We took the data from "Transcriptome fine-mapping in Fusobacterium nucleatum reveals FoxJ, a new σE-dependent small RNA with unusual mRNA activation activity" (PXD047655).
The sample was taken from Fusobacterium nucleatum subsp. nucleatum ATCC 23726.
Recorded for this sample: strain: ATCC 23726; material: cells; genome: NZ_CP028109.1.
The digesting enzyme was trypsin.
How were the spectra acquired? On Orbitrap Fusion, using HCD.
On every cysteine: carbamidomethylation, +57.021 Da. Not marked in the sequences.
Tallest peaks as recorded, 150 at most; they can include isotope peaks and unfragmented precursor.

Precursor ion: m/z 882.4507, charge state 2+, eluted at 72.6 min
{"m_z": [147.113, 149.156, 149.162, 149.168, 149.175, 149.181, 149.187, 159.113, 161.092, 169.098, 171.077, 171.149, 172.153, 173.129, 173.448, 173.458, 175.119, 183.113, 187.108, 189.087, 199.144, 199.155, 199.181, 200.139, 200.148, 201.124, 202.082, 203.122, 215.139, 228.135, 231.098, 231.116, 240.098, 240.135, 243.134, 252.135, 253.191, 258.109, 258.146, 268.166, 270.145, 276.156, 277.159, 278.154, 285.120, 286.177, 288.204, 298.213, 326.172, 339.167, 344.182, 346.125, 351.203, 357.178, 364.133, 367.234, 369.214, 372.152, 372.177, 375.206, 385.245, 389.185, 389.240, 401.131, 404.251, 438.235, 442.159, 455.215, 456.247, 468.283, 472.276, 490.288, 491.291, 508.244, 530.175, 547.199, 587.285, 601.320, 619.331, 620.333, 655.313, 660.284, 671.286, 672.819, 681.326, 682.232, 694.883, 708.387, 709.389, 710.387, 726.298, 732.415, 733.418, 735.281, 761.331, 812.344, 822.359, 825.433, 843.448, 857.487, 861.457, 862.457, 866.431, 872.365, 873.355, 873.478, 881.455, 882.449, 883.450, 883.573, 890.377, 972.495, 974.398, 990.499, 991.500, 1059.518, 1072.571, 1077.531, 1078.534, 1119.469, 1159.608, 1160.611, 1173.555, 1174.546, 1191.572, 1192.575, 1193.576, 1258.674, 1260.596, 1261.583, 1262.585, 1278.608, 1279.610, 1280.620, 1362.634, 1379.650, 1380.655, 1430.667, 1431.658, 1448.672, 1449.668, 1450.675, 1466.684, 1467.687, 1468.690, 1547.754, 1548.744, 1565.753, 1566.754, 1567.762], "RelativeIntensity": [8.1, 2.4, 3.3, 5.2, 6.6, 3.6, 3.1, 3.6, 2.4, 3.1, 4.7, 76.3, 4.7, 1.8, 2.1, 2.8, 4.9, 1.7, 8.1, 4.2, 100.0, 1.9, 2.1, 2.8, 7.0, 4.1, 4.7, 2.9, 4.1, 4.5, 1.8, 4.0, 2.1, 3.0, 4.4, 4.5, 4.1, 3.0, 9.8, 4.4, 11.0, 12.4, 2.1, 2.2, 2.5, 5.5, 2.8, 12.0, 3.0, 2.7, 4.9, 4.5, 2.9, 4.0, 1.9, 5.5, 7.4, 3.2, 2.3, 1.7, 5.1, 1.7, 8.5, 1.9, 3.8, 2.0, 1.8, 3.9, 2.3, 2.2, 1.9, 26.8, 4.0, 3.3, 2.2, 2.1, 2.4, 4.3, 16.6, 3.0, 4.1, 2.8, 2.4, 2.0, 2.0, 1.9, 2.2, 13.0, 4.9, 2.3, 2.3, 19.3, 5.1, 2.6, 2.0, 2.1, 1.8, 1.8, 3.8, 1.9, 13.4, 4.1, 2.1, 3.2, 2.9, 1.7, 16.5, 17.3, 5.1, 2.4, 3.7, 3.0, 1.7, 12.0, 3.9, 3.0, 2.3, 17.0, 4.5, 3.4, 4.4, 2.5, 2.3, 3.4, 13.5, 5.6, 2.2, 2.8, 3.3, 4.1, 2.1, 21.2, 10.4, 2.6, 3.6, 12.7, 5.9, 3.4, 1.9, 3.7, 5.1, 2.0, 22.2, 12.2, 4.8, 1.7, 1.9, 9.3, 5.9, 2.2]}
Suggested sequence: VVVSTSNSEELETLEK
ID confidence: 0.99
Modifications: none | Elemental formula: C74H126N18O31 | Calculated monoisotopic mass: 1762.8836 Da | Share of listed intensity explained: 71% | Backbone bonds with an ion: 14 of 15 | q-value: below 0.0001 | Source protein: Valine--tRNA ligase (valS, Q8RHK3) | Measured neutral mass: 1762.887 Da | Order taken from the database: none
Marked peaks:
199.144 b2
171.149 a2
490.288 y4
1466.684 y13
1278.608 y11
732.415 y6
882.449 parent 2+
1077.531 y9
619.331 y5
1191.572 y10
861.457 y7
1379.650 y12
276.156 y2
1467.687 y13 isotope
298.213 b3
990.499 y8
1279.610 y11 isotope
258.146 y2-H2O
1565.753 y14
389.240 y3
147.113 y1
187.108 int(VS)
1566.754 y14 isotope
1380.655 y12 isotope
1192.575 y10 isotope
367.234 b4-H2O
286.177 int(VVS)
385.245 b4
1449.668 y13-NH3
733.418 y6 isotope
344.182 int(LET)
1468.690 y13 2nd isotope
202.082 int(SN)
172.153 a2 isotope
171.077 int(ST-H2O)
1078.534 y9 isotope
346.125 int(SEE)
243.134 int(EL)
268.166 int(VVS-H2O)
601.320 y5-H2O
189.087 int(ST)
215.139 int(TL)
862.457 y7 isotope
1261.583 y11-NH3
491.291 y4 isotope
991.500 y8 isotope
843.448 y7-H2O
1448.672 y13-H2O
159.113 int(VS-CO)
1362.634 y12-NH3
1174.546 y10-NH3
1260.596 y11-H2O
169.098 int(VS-H2O)
326.172 int(LET-H2O)
1059.518 y9-H2O
620.333 y5 isotope
972.495 y8-H2O
1280.620 y11 2nd isotope
587.285 y10-H2O 2+
161.092 int(ST-CO)
372.177 int(EEL)
1173.555 y10-H2O
468.283 b5-H2O
1567.762 y14 2nd isotope
1193.576 y10 2nd isotope
1262.585 y11-NH3 isotope
277.159 y2 isotope
681.326 y12-H2O 2+
1450.675 y13-NH3 isotope
1548.744 y14-H2O isotope
472.276 y4-H2O
231.098 int(ET)
1547.754 y14-H2O